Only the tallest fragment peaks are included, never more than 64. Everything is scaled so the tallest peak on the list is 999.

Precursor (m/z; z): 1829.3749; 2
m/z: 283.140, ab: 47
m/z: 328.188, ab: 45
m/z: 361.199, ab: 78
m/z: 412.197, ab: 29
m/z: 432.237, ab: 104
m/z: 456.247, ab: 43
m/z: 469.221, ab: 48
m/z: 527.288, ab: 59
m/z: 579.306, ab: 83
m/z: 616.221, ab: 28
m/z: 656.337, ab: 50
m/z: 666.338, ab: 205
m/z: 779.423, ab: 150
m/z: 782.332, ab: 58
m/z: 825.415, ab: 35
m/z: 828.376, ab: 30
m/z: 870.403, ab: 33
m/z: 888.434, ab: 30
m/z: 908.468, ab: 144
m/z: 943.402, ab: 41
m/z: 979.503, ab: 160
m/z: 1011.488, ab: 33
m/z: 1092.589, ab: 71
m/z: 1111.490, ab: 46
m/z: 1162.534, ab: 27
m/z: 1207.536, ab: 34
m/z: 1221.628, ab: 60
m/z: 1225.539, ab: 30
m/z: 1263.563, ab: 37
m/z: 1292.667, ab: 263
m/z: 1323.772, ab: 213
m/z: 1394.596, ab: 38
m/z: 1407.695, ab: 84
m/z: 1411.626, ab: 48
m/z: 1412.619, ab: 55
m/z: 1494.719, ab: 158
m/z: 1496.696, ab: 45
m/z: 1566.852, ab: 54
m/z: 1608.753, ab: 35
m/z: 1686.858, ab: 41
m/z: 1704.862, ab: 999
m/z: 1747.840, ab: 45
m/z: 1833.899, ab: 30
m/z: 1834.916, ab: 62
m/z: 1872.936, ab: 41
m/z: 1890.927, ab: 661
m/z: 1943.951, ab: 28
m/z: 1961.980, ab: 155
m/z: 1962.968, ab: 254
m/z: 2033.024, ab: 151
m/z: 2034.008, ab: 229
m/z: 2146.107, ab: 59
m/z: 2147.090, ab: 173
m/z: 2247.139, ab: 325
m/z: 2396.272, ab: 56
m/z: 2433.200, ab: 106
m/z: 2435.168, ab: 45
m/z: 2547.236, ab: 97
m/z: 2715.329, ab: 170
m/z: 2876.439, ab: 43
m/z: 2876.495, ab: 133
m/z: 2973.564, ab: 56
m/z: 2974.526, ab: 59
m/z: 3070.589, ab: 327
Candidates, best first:
* DVLQAEGDDPANWTLAAGEPLSDAELAELSFAWR - 0.99
PTMs: none
Chemical formula: C162H241N41O56
Intensity explained: 74%
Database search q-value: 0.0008
Taxon: Streptomyces rimosus
Precursor neutral mass: 3656.735 Da
Order not shown by the fragments: D1-L3, E6-D8, P10-A11, P20-L21, W33-R34
Fragment annotation:
m/z: 283.140, ab: 47, label: int. PAN
m/z: 328.188, ab: 45, label: b3+
m/z: 361.199, ab: 78, label: y2+
m/z: 412.197, ab: 29, label: none
m/z: 432.237, ab: 104, label: y3+
m/z: 456.247, ab: 43, label: b4+
m/z: 469.221, ab: 48, label: int. PANW
m/z: 527.288, ab: 59, label: b5+
m/z: 579.306, ab: 83, label: y4+
m/z: 616.221, ab: 28, label: none
m/z: 656.337, ab: 50, label: none
m/z: 666.338, ab: 205, label: y5+
m/z: 779.423, ab: 150, label: y6+
m/z: 782.332, ab: 58, label: none
m/z: 825.415, ab: 35, label: none
m/z: 828.376, ab: 30, label: b8+
m/z: 870.403, ab: 33, label: none
m/z: 888.434, ab: 30, label: none
m/z: 908.468, ab: 144, label: y7+
m/z: 943.402, ab: 41, label: b9+
m/z: 979.503, ab: 160, label: y8+
m/z: 1011.488, ab: 33, label: none
m/z: 1092.589, ab: 71, label: y9+
m/z: 1111.490, ab: 46, label: b11+
m/z: 1162.534, ab: 27, label: none
m/z: 1207.536, ab: 34, label: b12-H2O+
m/z: 1221.628, ab: 60, label: y10+
m/z: 1225.539, ab: 30, label: b12+
m/z: 1263.563, ab: 37, label: none
m/z: 1292.667, ab: 263, label: y11+
m/z: 1323.772, ab: 213, label: none
m/z: 1394.596, ab: 38, label: b13-NH3+
m/z: 1407.695, ab: 84, label: y12+
m/z: 1411.626, ab: 48, label: b13+
m/z: 1412.619, ab: 55, label: b13+ isotope
m/z: 1494.719, ab: 158, label: y13+
m/z: 1496.696, ab: 45, label: none
m/z: 1566.852, ab: 54, label: none
m/z: 1608.753, ab: 35, label: none
m/z: 1686.858, ab: 41, label: y15-H2O+
m/z: 1704.862, ab: 999, label: y15+
m/z: 1747.840, ab: 45, label: none
m/z: 1833.899, ab: 30, label: y16+
m/z: 1834.916, ab: 62, label: y16+ isotope
m/z: 1872.936, ab: 41, label: y17-H2O+
m/z: 1890.927, ab: 661, label: y17+
m/z: 1943.951, ab: 28, label: y18-H2O+
m/z: 1961.980, ab: 155, label: y18+
m/z: 1962.968, ab: 254, label: y18+ isotope
m/z: 2033.024, ab: 151, label: y19+
m/z: 2034.008, ab: 229, label: none
m/z: 2146.107, ab: 59, label: y20+
m/z: 2147.090, ab: 173, label: none
m/z: 2247.139, ab: 325, label: y21+
m/z: 2396.272, ab: 56, label: none
m/z: 2433.200, ab: 106, label: y22+
m/z: 2435.168, ab: 45, label: none
m/z: 2547.236, ab: 97, label: y23+
m/z: 2715.329, ab: 170, label: y25+
m/z: 2876.439, ab: 43, label: none
m/z: 2876.495, ab: 133, label: none
m/z: 2973.564, ab: 56, label: none
m/z: 2974.526, ab: 59, label: none
m/z: 3070.589, ab: 327, label: none

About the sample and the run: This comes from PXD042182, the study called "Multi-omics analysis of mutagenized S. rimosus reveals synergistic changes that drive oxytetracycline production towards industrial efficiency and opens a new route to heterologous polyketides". The sample analysed here came from Streptomyces rimosus subsp. rimosus. Conditions of this sample: material: cells. The proteins were cleaved with trypsin. Measurements were performed with Q Exactive HF as the instrument. Where isotope peaks gave a fragment's charge, it was converted to its singly charged m/z.